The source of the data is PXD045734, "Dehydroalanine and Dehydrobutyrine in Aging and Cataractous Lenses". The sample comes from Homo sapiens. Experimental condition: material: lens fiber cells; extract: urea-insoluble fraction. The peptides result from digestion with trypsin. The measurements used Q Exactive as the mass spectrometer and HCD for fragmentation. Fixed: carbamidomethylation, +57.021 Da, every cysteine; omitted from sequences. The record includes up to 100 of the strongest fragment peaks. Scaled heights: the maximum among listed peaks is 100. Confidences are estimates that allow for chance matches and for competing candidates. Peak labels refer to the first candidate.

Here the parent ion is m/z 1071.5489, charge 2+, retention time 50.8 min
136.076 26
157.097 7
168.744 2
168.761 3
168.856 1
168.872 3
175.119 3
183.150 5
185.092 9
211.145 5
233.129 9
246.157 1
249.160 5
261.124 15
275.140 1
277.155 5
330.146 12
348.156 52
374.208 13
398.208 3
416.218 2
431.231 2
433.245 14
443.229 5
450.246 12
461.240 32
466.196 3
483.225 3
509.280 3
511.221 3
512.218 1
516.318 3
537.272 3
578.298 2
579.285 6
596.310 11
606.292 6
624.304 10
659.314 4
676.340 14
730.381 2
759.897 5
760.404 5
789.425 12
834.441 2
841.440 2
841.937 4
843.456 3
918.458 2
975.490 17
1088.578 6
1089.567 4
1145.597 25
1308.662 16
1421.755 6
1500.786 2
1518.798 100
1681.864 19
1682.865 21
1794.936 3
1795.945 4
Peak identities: imm(Y) = 136.076, a2 = 157.097, y1 = 175.119, PL-CO internal = 183.150, b2 = 185.092, PL internal = 211.145, PY-CO internal = 233.129, y2 = 246.157, YL-CO internal = 249.160, PY internal = 261.124, YL internal = 277.155, b3-H2O = 330.146, b3 = 348.156, PYL internal = 374.208, PLYG internal = 431.231, a4 = 433.245, b4-H2O = 443.229, y4 = 450.246, b4 = 461.240, PYLY internal = 537.272, y5 = 579.285, a5 = 596.310, b5-H2O = 606.292, b5 = 624.304, y6-NH3 = 659.314, y6 = 676.340, y14^2 = 759.897, y14^2 M+1 = 760.404, y7 = 789.425, b7 = 834.441, y15^2 = 841.440, y9 = 975.490, y10 = 1088.578, y11 = 1145.597, y12 = 1308.662, y13 = 1421.755, y14-H2O = 1500.786, y14 = 1518.798, y15 = 1681.864, y15 M+1 = 1682.865, y16 = 1794.936, y16 M+1 = 1795.945
Peptide call: SPYLYPLYGLGELPQ(+0.98)GFAR
Confidence: very strong
PTMs: deamidation on Q15; Formula: C103H148N22O28; Precursor mass error: -0.0 ppm; Intensity explained: 92%; Precursor neutral mass: 2141.083 Da; Order taken from the database: S1-P2, G11-E12, G16-F17